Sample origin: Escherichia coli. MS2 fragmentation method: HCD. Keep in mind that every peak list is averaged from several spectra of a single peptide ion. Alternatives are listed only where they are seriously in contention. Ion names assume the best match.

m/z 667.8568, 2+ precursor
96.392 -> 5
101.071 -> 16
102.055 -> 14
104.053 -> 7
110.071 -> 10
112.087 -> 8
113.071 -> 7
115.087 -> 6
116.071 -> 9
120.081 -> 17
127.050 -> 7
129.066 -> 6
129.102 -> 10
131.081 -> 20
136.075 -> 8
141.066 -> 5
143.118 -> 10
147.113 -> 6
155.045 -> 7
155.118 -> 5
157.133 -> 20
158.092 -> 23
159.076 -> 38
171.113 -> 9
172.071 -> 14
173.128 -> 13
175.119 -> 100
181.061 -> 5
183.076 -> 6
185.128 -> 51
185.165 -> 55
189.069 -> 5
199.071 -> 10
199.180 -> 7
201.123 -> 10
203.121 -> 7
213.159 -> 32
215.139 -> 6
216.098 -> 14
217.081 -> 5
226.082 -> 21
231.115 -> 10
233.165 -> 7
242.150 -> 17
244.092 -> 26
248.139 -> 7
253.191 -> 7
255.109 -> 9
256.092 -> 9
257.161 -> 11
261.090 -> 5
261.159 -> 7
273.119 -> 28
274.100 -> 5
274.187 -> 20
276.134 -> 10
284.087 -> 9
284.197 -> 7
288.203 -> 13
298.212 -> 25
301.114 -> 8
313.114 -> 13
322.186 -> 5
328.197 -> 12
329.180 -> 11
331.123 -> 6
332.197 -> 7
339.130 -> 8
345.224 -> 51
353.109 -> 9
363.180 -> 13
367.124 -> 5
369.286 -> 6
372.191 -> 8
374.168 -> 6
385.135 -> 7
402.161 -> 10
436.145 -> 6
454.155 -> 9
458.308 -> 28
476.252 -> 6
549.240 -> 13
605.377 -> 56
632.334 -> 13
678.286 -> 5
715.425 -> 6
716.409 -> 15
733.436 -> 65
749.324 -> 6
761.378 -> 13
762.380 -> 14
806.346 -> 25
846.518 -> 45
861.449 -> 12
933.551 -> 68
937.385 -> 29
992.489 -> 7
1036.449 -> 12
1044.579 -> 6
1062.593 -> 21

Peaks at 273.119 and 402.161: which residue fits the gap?
Gap 129.042: glutamate (E), residue mass 129.043.

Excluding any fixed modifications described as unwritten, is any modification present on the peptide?
No reportable modification.

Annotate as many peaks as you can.
  175.12 y1 +R
  274.19 y2 +V
  345.22 y3 +A
  458.31 y4 +I
  605.38 y5 +F
  733.44 y6 +Q
  846.52 y7 +L
  933.55 y8 +S
  1062.59 y9 +E
  159.08 b2 +TG
  273.12 b3 +N
  402.16 b4 +E
  158.09 y1-17
  257.16 y2-17
  328.20 y3-17
  716.41 y6-17
  1044.58 y9-18
  141.07 b2-18
  255.11 b3-18
  256.09 b3-17
  385.14 b4-17
  131.08 a2
  374.17 a4
  143.12 int AV-28
  157.13 int IA-28
  171.11 int AV
  172.07 int GN
  173.13 int SL-28
  185.13 int IA
  199.07 int ES-18
  201.12 int SL
  216.10 int NE-28
  217.08 int ES
  226.08 int NE-18
  233.17 int FI-28
  242.15 int LQ
  244.09 int NE
  248.14 int QF-28
  261.16 int FI
  276.13 int QF
  284.20 int IAV
  301.11 int GNE
  313.11 int NES-18
  329.18 int SLQ
  331.12 int NES
  332.20 int FIA
  476.25 int SLQF
  101.07 imm. Q
  102.06 imm. E
  112.09 imm. R-17
  120.08 imm. F

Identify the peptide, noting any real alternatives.
  TGNESLQFIAVR: very high

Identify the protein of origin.
NH(3)-dependent NAD(+) synthetase (nadE, P18843), residues 71 to 82.